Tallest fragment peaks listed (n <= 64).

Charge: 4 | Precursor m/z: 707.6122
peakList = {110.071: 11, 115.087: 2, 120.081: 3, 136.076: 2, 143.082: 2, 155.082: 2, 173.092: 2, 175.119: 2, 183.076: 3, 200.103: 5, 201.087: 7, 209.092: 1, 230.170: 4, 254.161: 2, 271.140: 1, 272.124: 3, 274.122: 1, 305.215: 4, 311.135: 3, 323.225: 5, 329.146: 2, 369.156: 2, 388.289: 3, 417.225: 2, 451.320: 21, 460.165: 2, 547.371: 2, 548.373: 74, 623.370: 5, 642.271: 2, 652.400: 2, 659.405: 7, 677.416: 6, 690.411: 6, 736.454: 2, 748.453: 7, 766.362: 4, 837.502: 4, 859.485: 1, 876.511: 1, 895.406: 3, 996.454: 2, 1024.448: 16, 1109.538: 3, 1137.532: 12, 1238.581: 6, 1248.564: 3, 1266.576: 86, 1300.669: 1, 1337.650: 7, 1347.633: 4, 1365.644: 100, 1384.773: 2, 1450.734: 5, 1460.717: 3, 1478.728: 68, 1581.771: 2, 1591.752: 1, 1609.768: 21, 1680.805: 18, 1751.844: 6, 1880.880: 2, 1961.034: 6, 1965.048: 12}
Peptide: RPYPHDEELEVLMAAEAQAEPK(tmtpro) (confidence 99%)
Molecular formula: C118[13C]7H196N30[15N]2O40S
Calculated monoisotopic mass: 2826.4183 Da
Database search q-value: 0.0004
Protein: Microtubule-associated protein 2 (Map2, P15146)
Protein positions: 1329-1350
Organism: Rattus norvegicus
Residues whose order the peaks leave open: R1-P2, P4-D6
Peaks accounted for: b11 at 1365.644 | b10 at 1266.576 | y2 at 548.373 | b12 at 1478.728 | b13 at 1609.768 | y1 at 451.320 | b14 at 1680.805 | b8 at 1024.448 | b9 at 1137.532 | immonium H at 110.071 | y4 at 748.453 | a11 at 1337.650 | y3-H2O at 659.405 | int. AE at 201.087 | a10 at 1238.581 | b15 at 1751.844 | y3 at 677.416 | int. AQ at 200.103 | a12 at 1450.734 | b11-H2O at 1347.633 | b6 at 766.362 | cleaved tag at 305.215 | b10-H2O at 1248.564 | int. AAE at 272.124 | int. AE-H2O at 183.076 | b7 at 895.406 | b12-H2O at 1460.717 | int. EAQ-H2O at 311.135 | a9 at 1109.538 | immonium Y at 136.076 | b2 at 254.161 | int. AE-CO at 173.092 | int. EAQ at 329.146 | int. AA at 143.082 | b3 at 417.225 | b16 at 1880.880 | a8 at 996.454 | a13 at 1581.771 | int. AA-CO at 115.087 | int. AQA at 271.140 | y5 at 876.511 | int. MAA at 274.122 | y5-NH3 at 859.485 | b13-H2O at 1591.752

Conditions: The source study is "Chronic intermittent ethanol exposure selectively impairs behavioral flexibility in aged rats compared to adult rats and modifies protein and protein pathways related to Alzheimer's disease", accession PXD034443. The sample under study is from Rattus norvegicus. The digestion used trypsin. MS/MS acquired on Q Exactive HF.